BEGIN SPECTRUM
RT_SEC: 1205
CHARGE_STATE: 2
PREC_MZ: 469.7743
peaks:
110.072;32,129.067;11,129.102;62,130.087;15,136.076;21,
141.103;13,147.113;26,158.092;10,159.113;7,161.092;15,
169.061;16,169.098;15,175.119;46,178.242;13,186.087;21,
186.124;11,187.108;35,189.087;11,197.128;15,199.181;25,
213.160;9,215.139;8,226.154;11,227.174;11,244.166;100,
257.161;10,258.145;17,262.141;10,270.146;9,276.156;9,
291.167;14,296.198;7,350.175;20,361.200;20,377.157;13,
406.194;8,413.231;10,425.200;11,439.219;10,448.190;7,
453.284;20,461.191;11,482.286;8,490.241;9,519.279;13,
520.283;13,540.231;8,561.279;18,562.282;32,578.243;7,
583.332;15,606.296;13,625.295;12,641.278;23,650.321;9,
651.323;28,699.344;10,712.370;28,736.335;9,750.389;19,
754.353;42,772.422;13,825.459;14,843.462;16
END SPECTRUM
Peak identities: 175.119 (y1); 110.072 (imm H); 712.370 (y6); 199.181 (a2); 583.332 (y5); 825.459 (y7); 227.174 (b2); 158.092 (y1-NH3); 413.231 (y7++); 482.286 (y4)
Peptide: ILETHLGR, probability 98%
Mods: none; Formula: C41H71N13O12; Precursor error: -0.5 ppm; Share of listed intensity explained: 18%; Measured neutral mass: 937.534 Da

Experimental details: organism=Moorella thermoacetica ATCC 39073. Sample conditions: strain: ATCC 39073. The sample was digested using trypsin. The mass spectrometer used was Orbitrap Fusion Lumos, with HCD as the fragmentation method.